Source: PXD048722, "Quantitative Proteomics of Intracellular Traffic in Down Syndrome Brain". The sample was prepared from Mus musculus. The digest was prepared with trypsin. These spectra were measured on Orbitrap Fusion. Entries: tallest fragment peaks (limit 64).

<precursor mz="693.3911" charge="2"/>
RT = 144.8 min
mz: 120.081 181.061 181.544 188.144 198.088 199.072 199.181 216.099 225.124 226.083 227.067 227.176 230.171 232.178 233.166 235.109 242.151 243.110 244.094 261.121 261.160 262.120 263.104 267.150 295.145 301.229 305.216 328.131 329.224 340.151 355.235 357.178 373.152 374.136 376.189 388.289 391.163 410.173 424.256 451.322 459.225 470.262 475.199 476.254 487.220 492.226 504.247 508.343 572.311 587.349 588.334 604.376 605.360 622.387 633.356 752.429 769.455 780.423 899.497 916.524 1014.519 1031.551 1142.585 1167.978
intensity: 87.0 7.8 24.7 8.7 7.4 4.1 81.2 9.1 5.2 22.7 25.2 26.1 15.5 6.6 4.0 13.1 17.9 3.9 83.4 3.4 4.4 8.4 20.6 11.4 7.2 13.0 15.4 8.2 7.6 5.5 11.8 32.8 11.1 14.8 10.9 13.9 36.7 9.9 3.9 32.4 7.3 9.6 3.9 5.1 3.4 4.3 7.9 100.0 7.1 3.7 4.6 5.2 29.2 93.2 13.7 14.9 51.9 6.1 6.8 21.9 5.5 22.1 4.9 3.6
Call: LLQDFFNGK(+304.21)
Conf.: confident
Modified residues: a TMTpro tag on K9 | Elemental formula: C59[13C]7H101N13[15N]2O17 | Error: +0.1 ppm | Share of listed intensity explained: 75% | Backbone bonds with an ion: 7 of 8
Fragment annotation: y1 451.322; y2 508.343; y3 622.387; y4 769.455; y5 916.524; y6 1031.551; b2 227.176; b3 355.235; b4 470.262; y3-H2O 604.376; y3-NH3 605.360; y4-NH3 752.429; y5-NH3 899.497; y6-NH3 1014.519; y7-NH3 1142.585; a2 199.181; internal QD-CO 216.099; internal DF-CO 235.109; internal LQ 242.151; internal QD 244.094; internal FN 262.120; internal DF 263.104; internal FF-CO 267.150; internal FF 295.145; internal LQD 357.178; internal QDF 391.163; internal DFF 410.173; internal LQDF 504.247; Imm-F 120.081; whole tag 305.216